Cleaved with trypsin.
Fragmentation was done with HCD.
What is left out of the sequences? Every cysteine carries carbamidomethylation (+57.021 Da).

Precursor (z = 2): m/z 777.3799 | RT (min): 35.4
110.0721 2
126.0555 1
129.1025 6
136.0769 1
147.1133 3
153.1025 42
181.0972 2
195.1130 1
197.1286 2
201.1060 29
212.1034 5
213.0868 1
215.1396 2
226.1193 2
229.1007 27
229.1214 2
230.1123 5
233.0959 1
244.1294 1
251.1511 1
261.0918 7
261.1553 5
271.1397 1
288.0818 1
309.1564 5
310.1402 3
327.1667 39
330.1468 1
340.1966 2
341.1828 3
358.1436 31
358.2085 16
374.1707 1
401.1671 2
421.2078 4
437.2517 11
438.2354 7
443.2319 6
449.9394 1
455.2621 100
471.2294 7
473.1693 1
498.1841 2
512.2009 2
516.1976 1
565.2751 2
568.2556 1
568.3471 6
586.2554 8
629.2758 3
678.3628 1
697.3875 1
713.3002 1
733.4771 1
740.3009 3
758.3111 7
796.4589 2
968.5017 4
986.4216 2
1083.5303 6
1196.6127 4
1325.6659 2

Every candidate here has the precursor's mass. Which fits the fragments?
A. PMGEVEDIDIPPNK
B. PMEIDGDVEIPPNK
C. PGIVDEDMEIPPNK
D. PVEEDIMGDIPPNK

(B)

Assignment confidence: 99%
Explained peaks:
ion	m/z
y4	455.26
b3	358.14
a2	201.11
b2	229.10
y3	358.21
y4-H2O	437.25
b5	586.26
b7	758.31
b4	471.23
int(ME)	261.09
y4-NH3	438.24
y10	1083.53
y1-H2O	129.10
y5	568.35
a4	443.23
int(PN)	212.10
y2	261.16
int(PPN)	309.16
y9	968.50
y11	1196.61
y1	147.11
b7-H2O	740.30
y3-NH3	341.18
b9	986.42
int(IDGD)	401.17
y3-H2O	340.20
y12	1325.67
y7	796.46
y2-NH3	244.13
int(ME-CO)	233.10
int(PP)	195.11
y6	697.39
int(DGD)	288.08
a3	330.15